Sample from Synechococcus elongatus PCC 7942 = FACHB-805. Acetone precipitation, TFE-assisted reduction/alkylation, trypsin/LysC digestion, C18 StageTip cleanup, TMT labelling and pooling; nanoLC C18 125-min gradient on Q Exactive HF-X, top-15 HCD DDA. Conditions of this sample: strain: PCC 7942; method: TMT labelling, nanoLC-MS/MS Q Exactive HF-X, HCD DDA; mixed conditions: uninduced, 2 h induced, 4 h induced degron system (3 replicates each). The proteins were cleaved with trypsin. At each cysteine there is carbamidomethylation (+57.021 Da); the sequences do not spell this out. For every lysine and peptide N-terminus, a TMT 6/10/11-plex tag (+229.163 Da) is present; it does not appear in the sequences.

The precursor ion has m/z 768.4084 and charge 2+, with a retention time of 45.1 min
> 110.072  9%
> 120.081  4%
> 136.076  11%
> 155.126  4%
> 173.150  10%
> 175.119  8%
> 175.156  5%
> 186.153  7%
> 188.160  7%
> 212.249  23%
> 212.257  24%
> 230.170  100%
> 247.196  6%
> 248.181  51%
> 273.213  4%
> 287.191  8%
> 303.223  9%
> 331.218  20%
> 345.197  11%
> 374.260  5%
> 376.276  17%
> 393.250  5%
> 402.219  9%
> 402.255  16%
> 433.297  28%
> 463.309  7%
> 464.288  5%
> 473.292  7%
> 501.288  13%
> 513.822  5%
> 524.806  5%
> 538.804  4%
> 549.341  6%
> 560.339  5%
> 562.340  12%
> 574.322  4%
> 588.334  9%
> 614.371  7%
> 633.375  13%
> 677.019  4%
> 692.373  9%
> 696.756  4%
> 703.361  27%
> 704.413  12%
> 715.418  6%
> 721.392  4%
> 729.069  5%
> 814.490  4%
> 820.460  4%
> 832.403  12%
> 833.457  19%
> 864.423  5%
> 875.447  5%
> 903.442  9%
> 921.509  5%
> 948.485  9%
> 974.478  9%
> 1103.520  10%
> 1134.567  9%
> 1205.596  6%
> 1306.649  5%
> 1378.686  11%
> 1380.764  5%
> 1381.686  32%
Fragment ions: 376.276: y1 | 433.297: y2 | 562.340: y3 | 633.375: y4 | 704.413: y5 | 833.457: y6 | 948.485: y7 | 1134.567: y8 | 1205.596: y9 | 331.218: b1 | 402.255: b2 | 588.334: b3 | 703.361: b4 | 832.403: b5 | 903.442: b6 | 974.478: b7 | 1103.520: b8 | 303.223: a1 | 374.260: a2 | 560.339: a3 | 875.447: a6 | 230.170: whole tag
Best candidate: TAWDEAAEGK (secure)
Calculated monoisotopic mass: 1534.8033 Da | Intensity explained: 49% | Bonds covered: 9 of 9 | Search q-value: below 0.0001 | Protein: Phosphate-binding protein (Synpcc7942_2444, Q31KE5) | Location: 143-152 | Taxon: Synechococcus elongatus | Observed mass: 1534.802 Da | Order not fixed by the main ion series: none